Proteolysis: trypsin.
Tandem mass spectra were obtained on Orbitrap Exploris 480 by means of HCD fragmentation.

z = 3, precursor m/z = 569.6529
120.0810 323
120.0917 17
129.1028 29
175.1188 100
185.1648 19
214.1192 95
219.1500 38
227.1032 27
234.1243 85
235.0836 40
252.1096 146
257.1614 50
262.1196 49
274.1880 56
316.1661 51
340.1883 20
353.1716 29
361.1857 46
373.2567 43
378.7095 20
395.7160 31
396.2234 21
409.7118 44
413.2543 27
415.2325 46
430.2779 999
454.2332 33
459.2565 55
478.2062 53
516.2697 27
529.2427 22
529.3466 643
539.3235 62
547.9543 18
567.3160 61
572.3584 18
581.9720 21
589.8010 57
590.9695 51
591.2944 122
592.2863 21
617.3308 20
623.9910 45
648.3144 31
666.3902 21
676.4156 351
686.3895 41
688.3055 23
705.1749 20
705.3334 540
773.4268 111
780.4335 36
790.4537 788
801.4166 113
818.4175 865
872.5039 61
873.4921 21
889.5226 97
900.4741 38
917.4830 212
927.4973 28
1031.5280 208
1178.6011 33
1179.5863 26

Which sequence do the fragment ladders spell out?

Precursor (3+) at m/z 569.6529: neutral mass 1705.937 Da.

y-ion ladder, read starting at the C-terminus, from H2O plus a proton (19.018):
y1 175.1188: +156.1010 = R
y2 274.1880: +99.0692 = V
y3 373.2567: +99.0687 = V
y4 430.2779: +57.0212 = G
y5 529.3466: +99.0687 = V
y6 676.4156: +147.0690 = F
y7 790.4537: +114.0381 = N
y8 889.5226: +99.0689 = V
Spacing between the final y ion and MH+: 817.42 = an unread stretch

b ions: N-terminus first, starting mass one proton (1.007):
b2 252.1096: +251.1023 = maybe H + N; order not shown
b4 478.2062: +226.0966 = maybe E + P; order not shown
b5 591.2944: +113.0882 = L/I
b6 648.3144: +57.0200 = G
b7 705.3334: +57.0190 = G
b8 818.4175: +113.0841 = L/I
b9 917.4830: +99.0655 = V
b10 1031.5280: +114.0450 = N
b11 1178.6011: +147.0731 = F

From these steps alone: [251.1023 Da][226.0966 Da]LGGLVNFVGVVR. Any L could be I.

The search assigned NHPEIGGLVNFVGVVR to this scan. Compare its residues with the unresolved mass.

251.1023: NH, 251.102 by calculation
226.0966: PE, 226.095 by calculation
The peptide's calculated mass is 1705.926 Da.

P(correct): 0.99
What each peak is: 120.0810 imm F, 175.1188 y1+, 214.1192 internal-VN, 227.1032 internal-PE, 234.1243 internal-NF-CO, 235.0836 b2-NH3+, 252.1096 b2+, 257.1614 y2-NH3+, 262.1196 internal-NF, 274.1880 y2+, 340.1883 internal-PEI, 353.1716 b7++, 361.1857 internal-VNF, 373.2567 y3+, 409.7118 b8++, 413.2543 y4-NH3+, 430.2779 y4+, 454.2332 internal-PEIGG, 478.2062 b4+, 516.2697 b10++, 529.3466 y5+, 567.3160 internal-PEIGGL, 589.8010 b11++, 591.2944 b5+, 648.3144 b6+, 676.4156 y6+, 688.3055 b7-NH3+, 705.3334 b7+, 773.4268 y7-NH3+, 790.4537 y7+, 818.4175 b8+, 872.5039 y8-NH3+, 889.5226 y8+, 917.4830 b9+, 1031.5280 b10+, 1178.6011 b11+